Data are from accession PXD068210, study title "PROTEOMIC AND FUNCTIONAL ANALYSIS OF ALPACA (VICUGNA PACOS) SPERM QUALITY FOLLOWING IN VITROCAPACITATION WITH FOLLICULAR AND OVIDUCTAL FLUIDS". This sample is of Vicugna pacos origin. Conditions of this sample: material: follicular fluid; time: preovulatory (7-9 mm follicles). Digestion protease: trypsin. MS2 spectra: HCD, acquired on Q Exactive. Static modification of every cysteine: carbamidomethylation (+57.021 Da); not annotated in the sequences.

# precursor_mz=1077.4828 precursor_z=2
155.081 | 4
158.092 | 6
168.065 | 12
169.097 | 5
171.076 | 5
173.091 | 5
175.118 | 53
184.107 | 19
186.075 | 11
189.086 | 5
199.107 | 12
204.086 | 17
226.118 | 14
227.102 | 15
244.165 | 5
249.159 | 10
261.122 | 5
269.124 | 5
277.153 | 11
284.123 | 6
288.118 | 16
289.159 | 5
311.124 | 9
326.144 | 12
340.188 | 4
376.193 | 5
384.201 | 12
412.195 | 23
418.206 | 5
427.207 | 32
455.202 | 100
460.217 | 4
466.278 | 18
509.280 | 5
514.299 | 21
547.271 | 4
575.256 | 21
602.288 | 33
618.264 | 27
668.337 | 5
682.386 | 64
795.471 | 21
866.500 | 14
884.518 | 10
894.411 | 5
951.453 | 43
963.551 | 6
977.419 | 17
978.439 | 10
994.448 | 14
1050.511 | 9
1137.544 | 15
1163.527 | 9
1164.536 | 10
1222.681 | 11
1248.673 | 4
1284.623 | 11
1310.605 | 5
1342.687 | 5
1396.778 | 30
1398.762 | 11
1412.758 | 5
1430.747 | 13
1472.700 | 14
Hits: none found